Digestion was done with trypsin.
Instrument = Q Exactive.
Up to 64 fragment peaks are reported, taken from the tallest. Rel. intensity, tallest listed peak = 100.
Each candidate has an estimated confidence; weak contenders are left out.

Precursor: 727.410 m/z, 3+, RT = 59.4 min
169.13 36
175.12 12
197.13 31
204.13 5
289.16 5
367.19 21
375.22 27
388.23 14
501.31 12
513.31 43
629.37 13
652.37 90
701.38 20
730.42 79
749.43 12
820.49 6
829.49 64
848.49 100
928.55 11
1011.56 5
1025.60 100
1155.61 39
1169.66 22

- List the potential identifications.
  RPLAVDPVYGSPVVTQLVNR
Chance of being right: 99%

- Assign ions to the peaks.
  169.13 is internal PV-CO, 175.12 is y1, 197.13 is internal PV, 289.16 is y2, 375.22 is b7++, 388.23 is y3, 501.31 is y4, 513.31 is y9++, 629.37 is y5, 652.37 is b6, 730.42 is y6, 749.43 is b7, 820.49 is a8, 829.49 is y7, 848.49 is b8, 928.55 is y8, 1011.56 is b9, 1025.60 is y9, 1155.61 is b11, 1169.66 is y11

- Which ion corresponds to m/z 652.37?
  Peak at m/z 652.37, assigned b6: the first 6 residues (RPLAVD), charge 1+.